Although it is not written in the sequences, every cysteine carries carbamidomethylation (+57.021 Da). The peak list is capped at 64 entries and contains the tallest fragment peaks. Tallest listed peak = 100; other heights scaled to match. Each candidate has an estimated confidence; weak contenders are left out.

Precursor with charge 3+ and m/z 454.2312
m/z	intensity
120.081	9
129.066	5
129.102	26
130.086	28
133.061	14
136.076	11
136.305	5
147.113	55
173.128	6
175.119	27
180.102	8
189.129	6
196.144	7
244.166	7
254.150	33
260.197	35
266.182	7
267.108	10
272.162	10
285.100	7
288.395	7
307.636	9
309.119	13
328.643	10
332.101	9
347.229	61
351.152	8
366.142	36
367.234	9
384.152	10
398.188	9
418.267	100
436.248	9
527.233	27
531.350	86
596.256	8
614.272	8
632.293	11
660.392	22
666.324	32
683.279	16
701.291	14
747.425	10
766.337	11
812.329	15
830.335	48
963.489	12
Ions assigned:
m/z 129.102: y1-18
m/z 130.086: y1-17
m/z 147.113: y1
m/z 254.150: int. LAS-18
m/z 260.197: y2
m/z 266.182: y5^2
m/z 267.108: int. HE
m/z 272.162: int. LAS
m/z 285.100: int. M(ox)H
m/z 307.636: b5^2
m/z 347.229: y3
m/z 351.152: b6^2
m/z 398.188: b3
m/z 418.267: y4
m/z 527.233: b4
m/z 531.350: y5
m/z 596.256: b5-18
m/z 614.272: b5
m/z 660.392: y6
m/z 683.279: b6-18
m/z 701.291: b6
m/z 747.425: y7
m/z 766.337: b7-64
m/z 812.329: b7-18
m/z 830.335: b7
m/z 963.489: y9
Candidate: LM(ox)HESSELASIK
Match probability: 0.99
Alternative assignments: none
Modified residues: oxidation on M2
Calculated mass: 1359.6704 Da
Mass error: +1.0 ppm
Explained intensity: 73%
Cleavages seen: 9 of 11
Order not shown by the fragments: L1-H3

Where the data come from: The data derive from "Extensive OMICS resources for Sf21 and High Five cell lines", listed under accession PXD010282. Organisms in this study: Spodoptera frugiperda and Trichoplusia ni. Conditions of this sample: strain: High Five; material: cells; extract: tryptic peptides, high pH reversed-phase prefractionated; method: MaxQuant Andromeda peak list, HCD FTMS. Digest: trypsin. Fragment m/z values are singly charged equivalents where a charge could be assigned, and as recorded otherwise.